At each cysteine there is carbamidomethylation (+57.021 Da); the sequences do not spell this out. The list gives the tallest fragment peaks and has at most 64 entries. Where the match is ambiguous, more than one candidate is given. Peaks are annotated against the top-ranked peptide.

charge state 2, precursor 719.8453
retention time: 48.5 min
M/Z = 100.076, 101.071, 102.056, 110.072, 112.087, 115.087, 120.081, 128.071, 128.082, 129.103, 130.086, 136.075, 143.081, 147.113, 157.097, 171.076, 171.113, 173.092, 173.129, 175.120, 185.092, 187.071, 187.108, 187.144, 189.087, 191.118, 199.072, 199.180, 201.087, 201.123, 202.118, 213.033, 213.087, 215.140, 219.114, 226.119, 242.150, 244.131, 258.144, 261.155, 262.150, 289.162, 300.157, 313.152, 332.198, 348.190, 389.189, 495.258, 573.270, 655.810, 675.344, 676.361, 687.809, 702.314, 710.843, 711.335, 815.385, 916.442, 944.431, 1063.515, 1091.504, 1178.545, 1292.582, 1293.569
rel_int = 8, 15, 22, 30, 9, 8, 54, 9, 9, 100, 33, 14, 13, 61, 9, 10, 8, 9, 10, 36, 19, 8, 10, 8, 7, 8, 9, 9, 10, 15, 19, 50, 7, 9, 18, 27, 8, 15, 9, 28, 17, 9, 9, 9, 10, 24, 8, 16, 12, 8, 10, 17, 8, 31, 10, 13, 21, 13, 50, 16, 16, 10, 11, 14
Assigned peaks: imm E (102.056); imm R-NH3 (112.087); imm F (120.081); y1-H2O (129.103); y1-NH3 (130.086); y1 (147.113); y2-NH3 (244.131); y2 (261.155); y3 (348.190); y4 (495.258); b5 (573.270); b6 (702.314); parent-H2O++ (710.843); parent-NH3++ (711.335); b7 (815.385); a8 (916.442); b8 (944.431); a9 (1063.515); b9 (1091.504); b10 (1178.545); b11 (1292.582)
First choice: RSEAEELEFSNK (prob. 99%)
Mods: none
Formula: C60H95N17O24
Monoisotopic mass: 1437.6736 Da
Precursor mass error: +1.7 ppm
Cleavages seen: 7 of 11
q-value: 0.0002
Protein: Geranylgeranyl transferase type-2 subunit alpha (CELE_M57.2, Q9TYY0)
Protein positions: 174-185
Precursor neutral mass: 1437.676 Da
Order taken from the database: R1-E5

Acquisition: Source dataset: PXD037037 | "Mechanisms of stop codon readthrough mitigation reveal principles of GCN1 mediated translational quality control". The study covers Caenorhabditis elegans and Homo sapiens. Digestion: trypsin. Instrument used: Q Exactive HF. Fragmentation used: HCD.